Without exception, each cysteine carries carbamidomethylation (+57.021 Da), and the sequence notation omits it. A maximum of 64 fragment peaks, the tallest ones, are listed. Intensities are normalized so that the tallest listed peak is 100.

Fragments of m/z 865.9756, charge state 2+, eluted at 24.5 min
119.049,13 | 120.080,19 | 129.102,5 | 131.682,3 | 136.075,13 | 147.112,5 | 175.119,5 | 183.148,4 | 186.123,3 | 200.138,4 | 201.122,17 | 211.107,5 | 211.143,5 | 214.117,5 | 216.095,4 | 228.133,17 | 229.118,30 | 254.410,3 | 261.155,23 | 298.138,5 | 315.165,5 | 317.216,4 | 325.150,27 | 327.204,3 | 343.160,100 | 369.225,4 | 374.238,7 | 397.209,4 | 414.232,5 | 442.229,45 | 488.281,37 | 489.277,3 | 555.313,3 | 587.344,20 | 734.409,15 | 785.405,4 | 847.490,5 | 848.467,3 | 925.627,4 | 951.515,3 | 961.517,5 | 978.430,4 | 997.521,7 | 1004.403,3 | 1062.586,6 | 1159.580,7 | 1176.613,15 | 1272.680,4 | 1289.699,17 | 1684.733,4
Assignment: [+27.9949]-SLNVLNTNLFVNLNK
Confidence: 0.80
Other possibilities: S[+27.9949]LNVLNTNLFVNLNK (0.10)
Same sequence; the site is what is uncertain.
Protein match: Enoyl-CoA hydratase/isomerase domain-containing protein (DDB_G0287741, Q54JY1) | Location: 86-100
Peak labels (best match): immonium F = 120.08; y1-H2O = 129.10; y1 = 147.11; NV-CO internal = 186.12; LN-CO internal = 200.14; a2 = 201.12; b2-H2O = 211.11; NV internal = 214.12; NT internal = 216.10; LN internal = 228.13; b2 = 229.12; y2 = 261.16; a3 = 315.17; b3-H2O = 325.15; LNV internal = 327.20; b3 = 343.16; y3 = 374.24; a4 = 414.23; b4 = 442.23; y4 = 488.28; b5 = 555.31; y5 = 587.34; y6 = 734.41; y7 = 847.49; b9 = 997.52; y9 = 1062.59; y11-NH3 = 1272.68; y11 = 1289.70

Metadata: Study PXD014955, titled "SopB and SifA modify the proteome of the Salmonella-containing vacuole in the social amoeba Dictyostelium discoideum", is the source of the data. The study covers Dictyostelium discoideum and Salmonella enterica subsp. enterica serovar Typhimurium str. 14028S. Experimental condition: fraction: gel slice 6. Proteins were proteolysed with trypsin. Run on Q Exactive, fragmented with HCD.